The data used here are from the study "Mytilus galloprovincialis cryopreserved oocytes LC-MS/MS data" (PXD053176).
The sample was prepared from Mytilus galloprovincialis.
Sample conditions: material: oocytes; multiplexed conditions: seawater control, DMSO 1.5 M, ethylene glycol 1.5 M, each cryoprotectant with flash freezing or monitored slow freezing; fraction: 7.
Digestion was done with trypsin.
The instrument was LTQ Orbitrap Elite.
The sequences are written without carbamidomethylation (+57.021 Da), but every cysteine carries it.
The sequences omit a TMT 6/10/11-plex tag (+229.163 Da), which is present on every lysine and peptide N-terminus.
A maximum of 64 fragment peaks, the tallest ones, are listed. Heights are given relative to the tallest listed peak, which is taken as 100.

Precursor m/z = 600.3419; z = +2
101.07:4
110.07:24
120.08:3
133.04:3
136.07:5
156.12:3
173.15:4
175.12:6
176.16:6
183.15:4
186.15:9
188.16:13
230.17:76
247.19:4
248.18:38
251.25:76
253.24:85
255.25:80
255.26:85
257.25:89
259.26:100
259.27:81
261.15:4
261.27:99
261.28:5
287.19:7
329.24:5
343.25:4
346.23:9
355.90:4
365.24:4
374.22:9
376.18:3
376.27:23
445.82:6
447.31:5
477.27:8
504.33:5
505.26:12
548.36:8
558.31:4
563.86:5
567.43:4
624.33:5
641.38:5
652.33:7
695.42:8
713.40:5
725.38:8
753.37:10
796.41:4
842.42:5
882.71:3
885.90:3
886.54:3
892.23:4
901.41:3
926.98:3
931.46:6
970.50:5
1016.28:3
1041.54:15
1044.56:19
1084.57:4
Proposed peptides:
  GSMFTAK (90%)
Modified residues: only the fixed ones; Formula: C48[13C]8H92N10[15N]2O14S; Calculated monoisotopic mass: 1198.6786 Da; Precursor mass error: -7.8 ppm; Intensity explained: 17%; Bonds covered: 6 of 6; Measured neutral mass: 1198.669 Da
Identified fragments: imm F at 120.08 | whole tag at 230.17 | b1 at 287.19 | a2 at 346.23 | b2 at 374.22 | y1 at 376.27 | y2 at 447.31 | a3 at 477.27 | b3 at 505.26 | y3 at 548.36 | a4 at 624.33 | b4 at 652.33 | y4 at 695.42 | a5 at 725.38 | b5 at 753.37